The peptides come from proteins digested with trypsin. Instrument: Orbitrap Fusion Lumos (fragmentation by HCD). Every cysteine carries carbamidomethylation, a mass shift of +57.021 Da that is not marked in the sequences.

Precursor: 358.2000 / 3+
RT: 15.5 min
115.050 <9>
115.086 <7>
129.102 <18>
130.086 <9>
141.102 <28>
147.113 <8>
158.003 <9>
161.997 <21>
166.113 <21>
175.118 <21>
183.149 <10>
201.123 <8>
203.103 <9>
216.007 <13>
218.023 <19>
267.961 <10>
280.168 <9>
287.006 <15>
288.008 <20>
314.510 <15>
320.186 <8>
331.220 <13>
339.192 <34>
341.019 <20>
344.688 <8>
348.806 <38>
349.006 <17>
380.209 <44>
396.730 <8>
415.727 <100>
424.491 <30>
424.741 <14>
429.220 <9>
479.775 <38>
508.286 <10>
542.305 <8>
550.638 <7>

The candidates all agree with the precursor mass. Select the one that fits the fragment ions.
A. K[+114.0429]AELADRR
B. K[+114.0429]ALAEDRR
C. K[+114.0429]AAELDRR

Pick C, K[+114.0429]AAELDRR. b and y ions matched: 5 for A, 5 for B and 7 for C.

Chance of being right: 0.99
Marked peaks:
y2++	166.11
y1	175.12
y4++	280.17
y2	331.22
y5++	344.69
y6++	380.21
y7++	415.73
y3-NH3	429.22
y4-NH3	542.31